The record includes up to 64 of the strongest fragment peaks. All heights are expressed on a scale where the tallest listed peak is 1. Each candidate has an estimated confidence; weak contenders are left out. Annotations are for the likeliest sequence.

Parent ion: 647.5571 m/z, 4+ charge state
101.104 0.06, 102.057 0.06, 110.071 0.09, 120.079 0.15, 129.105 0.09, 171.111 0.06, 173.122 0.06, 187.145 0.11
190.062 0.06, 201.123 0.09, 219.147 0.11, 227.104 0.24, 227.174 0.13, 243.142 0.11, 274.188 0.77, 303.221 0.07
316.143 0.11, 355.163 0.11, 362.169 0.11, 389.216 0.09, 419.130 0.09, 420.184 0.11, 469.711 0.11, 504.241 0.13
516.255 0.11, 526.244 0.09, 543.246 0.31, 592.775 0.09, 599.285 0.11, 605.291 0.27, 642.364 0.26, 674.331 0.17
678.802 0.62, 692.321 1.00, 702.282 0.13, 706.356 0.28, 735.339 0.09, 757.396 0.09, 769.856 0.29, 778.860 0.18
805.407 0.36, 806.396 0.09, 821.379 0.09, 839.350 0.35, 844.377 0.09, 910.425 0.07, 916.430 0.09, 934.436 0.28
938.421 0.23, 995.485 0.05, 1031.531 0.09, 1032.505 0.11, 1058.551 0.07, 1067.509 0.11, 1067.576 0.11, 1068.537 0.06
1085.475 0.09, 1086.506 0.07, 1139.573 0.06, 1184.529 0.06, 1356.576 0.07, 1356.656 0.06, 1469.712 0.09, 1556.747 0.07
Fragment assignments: 274.188 is y2 | 389.216 is y3 | 504.241 is y4 | 605.291 is y5 | 692.321 is y6 | 805.407 is y7 | 934.436 is y8 | 516.255 is y9++ | 702.282 is b6 | 839.350 is b7 | 938.421 is b8 | 469.711 is b8++ | 1085.475 is b9 | 543.246 is b9++ | 1184.529 is b10 | 592.775 is b10++ | 1356.576 is b12 | 678.802 is b12++ | 735.339 is b13++ | 778.860 is b14++ | 916.430 is y8-H2O | 769.856 is b14-H2O++ | 201.123 is internal LS | 227.104 is internal PE | 110.071 is Imm-H | 120.079 is Imm-F
Match: DTSNHFHVFVGDLSPEISTDDVR
Certainty: 99%
Chemical formula: C112H167N31O40
Mass error: +0.2 ppm
Share of listed intensity explained: 63%
Cleavages seen: 15 of 22
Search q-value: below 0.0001
Residues whose order the peaks leave open: D1-F6, G11-D12, V22-R23

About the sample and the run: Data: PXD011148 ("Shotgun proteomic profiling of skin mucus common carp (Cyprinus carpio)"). Species sampled: Cyprinus carpio. Recorded for this sample: material: skin mucus; treatment: Ichthyophthirius multifiliis exposure by cohabitation; time: 9 days post-exposure; group: exposed 9 days. The peptides result from digestion with trypsin. Mass spectrometer: TripleTOF 5600.